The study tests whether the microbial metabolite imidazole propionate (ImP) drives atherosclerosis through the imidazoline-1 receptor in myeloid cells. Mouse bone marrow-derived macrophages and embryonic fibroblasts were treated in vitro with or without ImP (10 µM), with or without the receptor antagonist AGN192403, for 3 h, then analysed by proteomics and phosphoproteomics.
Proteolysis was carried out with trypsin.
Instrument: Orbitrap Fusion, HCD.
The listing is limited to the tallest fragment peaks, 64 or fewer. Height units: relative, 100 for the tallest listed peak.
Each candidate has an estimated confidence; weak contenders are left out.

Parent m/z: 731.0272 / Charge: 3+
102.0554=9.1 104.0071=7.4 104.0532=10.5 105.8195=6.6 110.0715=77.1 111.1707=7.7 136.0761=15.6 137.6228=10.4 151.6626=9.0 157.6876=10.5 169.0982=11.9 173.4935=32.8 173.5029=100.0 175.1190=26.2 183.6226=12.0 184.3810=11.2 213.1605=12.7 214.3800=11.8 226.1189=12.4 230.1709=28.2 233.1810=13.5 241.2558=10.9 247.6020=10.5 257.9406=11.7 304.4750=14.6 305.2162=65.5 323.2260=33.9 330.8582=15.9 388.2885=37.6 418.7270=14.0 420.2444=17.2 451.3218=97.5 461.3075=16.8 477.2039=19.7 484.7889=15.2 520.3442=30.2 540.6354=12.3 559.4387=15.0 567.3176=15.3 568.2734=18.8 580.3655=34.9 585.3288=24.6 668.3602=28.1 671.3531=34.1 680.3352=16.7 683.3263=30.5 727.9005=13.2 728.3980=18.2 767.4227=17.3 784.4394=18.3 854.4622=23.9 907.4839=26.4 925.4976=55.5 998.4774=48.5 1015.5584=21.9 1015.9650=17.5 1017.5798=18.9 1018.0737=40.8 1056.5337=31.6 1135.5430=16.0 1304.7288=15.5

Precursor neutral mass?
M = (m/z − 1.00728) × 3 = 2190.060 Da.

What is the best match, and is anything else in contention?
[TMTpro]-DFTVSAMHGDMDQ[Deamidated]K[TMTpro]
Probability: 0.99

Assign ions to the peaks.
451.32 -> y(1); 110.07 -> imm. H; 305.22 -> tag ion; 925.50 -> b(6); 998.48 -> y(6); 580.37 -> y(2); 1056.53 -> b(7); 683.33 -> b(10)²⁺; 668.36 -> b(3); 907.48 -> b(6)-H2O; 854.46 -> b(5); 568.27 -> y(7)²⁺; 767.42 -> b(4); 420.24 -> b(1); 1135.54 -> y(7); 567.32 -> b(2); 104.05 -> imm. M

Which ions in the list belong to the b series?
b1, b2, b3, b4, b5, b6, b7 and b10.